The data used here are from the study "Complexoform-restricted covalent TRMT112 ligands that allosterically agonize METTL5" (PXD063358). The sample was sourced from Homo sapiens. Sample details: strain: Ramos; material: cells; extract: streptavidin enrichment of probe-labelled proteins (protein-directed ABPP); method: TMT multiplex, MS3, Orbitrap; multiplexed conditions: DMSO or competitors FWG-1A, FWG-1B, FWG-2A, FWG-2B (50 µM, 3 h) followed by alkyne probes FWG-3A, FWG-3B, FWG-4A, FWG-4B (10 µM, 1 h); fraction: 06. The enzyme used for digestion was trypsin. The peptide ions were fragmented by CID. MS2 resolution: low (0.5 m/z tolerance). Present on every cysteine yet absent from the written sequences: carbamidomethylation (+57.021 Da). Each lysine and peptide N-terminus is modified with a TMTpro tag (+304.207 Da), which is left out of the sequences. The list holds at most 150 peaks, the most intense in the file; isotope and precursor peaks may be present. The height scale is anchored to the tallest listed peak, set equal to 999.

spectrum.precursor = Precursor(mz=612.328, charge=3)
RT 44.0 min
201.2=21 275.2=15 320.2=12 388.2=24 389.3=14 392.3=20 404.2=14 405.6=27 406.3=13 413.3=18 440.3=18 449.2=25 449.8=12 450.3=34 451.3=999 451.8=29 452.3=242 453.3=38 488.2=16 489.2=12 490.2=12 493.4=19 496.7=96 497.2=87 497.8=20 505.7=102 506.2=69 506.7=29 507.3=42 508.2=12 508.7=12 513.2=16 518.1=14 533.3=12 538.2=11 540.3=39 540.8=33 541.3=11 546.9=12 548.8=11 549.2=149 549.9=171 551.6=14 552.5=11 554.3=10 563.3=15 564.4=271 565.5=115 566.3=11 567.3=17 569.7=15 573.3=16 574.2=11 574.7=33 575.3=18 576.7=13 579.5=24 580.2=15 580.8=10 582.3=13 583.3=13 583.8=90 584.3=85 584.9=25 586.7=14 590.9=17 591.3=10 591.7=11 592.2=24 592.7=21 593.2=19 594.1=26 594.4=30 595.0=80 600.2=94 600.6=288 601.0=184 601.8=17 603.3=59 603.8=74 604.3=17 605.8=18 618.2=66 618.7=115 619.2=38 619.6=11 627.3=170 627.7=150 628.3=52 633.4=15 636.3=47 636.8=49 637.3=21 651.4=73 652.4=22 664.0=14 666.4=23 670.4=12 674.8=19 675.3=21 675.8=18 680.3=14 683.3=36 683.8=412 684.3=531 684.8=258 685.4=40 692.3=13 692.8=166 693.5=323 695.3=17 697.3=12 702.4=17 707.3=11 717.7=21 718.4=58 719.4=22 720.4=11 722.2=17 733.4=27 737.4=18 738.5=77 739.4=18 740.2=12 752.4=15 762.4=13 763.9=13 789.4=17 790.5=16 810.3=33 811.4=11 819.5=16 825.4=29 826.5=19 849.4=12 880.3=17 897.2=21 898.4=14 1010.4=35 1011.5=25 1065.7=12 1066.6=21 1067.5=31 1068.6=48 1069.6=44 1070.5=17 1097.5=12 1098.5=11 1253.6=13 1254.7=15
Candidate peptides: {"M(ox)DQDSLSSSLK": "99%"}
Chemical formula: C64[13C]14H133N15[15N]4O28S | Monoisotopic mass: 1833.9639 Da | Intensity explained: 37% | Bonds covered: 7 of 10 | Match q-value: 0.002 | Organism: Homo sapiens | Neutral mass: 1833.962 Da | Residues the ladder does not order: M1-D4
Matched peaks: {"451.3": "y1", "683.8": "b10-H2O(2+)", "564.4": "y2", "627.3": "b9-H2O(2+)", "692.8": "b10(2+) or y10(2+)", "549.2": "b7(2+) or b2-H2O", "565.5": "y2 iso1", "505.7": "b6(2+)", "496.7": "b6-H2O(2+)", "583.8": "b8-H2O(2+)", "738.5": "y4", "651.4": "y3", "636.3": "b9(2+)", "1010.4": "b6", "810.3": "b4", "825.4": "y5", "449.2": "b5(2+)", "1011.5": "b6 iso1", "652.4": "y3 iso1", "826.5": "y5 iso1", "739.4": "y4 iso1", "811.4": "b4 iso1"}